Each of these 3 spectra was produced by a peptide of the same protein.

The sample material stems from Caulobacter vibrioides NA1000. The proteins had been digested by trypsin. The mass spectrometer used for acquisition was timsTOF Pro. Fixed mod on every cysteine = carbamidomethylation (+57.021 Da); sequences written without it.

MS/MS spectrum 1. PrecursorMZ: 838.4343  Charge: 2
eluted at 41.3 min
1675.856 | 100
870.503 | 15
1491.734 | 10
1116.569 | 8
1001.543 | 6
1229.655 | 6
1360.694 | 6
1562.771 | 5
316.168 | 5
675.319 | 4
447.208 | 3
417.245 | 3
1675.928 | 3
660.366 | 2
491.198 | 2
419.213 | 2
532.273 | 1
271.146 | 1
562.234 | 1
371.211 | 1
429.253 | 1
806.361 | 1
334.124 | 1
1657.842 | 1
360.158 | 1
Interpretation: IAMMLDMPLKDIER
How sure: high, 99%
Interpreted peaks:
  316.168 b3
  334.124 int. AMM
  360.158 int. MLD
  417.245 y3
  419.213 a4
  447.208 b4
  491.198 int. MMLD
  532.273 y4
  660.366 y5
  675.319 b6
  806.361 b7
  870.503 y7
  1001.543 y8
  1116.569 y9
  1229.655 y10
  1360.694 y11
  1491.734 y12
  1562.771 y13
  1675.856 parent

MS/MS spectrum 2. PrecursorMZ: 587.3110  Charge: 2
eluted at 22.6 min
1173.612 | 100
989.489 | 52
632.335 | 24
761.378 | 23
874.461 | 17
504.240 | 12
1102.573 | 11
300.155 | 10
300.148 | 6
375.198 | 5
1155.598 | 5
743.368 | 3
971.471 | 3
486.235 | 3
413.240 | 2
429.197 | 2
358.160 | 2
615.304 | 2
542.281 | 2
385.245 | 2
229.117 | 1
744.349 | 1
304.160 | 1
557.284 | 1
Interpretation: AIDLEKEAER
How sure: high, 99%
Interpreted peaks:
  229.117 int. ID
  300.155 b3
  304.160 y2
  358.160 int. DLE
  375.198 y3
  385.245 a4
  413.240 b4
  504.240 y4
  542.281 b5
  615.304 y5-NH3
  632.335 y5
  743.368 y6-H2O
  744.349 y6-NH3
  761.378 y6
  874.461 y7
  971.471 y8-H2O
  989.489 y8
  1102.573 y9
  1173.612 parent

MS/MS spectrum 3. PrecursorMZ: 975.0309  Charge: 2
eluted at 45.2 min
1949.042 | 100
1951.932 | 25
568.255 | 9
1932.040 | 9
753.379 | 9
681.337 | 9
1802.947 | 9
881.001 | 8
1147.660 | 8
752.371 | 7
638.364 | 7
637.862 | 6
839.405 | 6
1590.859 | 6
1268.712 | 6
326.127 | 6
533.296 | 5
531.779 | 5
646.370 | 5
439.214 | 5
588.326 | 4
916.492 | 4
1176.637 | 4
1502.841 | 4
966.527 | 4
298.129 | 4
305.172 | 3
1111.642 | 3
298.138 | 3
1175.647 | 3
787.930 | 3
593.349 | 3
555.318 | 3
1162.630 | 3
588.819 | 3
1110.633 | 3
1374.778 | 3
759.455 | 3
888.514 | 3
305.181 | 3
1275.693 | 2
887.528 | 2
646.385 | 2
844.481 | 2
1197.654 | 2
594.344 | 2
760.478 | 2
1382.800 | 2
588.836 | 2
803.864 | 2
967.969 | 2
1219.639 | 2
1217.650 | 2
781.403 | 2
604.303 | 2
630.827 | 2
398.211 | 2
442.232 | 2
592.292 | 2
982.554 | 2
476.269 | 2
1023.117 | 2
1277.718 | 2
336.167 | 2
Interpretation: MGHIELASPVAHIWFLK
How sure: high, 99%
Interpreted peaks:
  298.129 a3
  326.127 b3
  439.214 b4
  568.255 b5
  593.349 y4
  681.337 b6
  752.371 b7
  839.405 b8
  881.001 y15²⁺
  966.527 parent-NH3²⁺
  1110.633 y9
  1111.642 y9 13C
  1197.654 y10
  1268.712 y11
  1802.947 b16
  1949.042 parent

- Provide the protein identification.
  DNA-directed RNA polymerase subunit beta' (rpoC, Q9AAU1).

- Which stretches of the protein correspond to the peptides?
  MGHIELASPVAHIWFLK (103-119), IAMMLDMPLKDIER (125-138), AIDLEKEAER (193-202).

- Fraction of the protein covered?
  41/1396 residues (3%).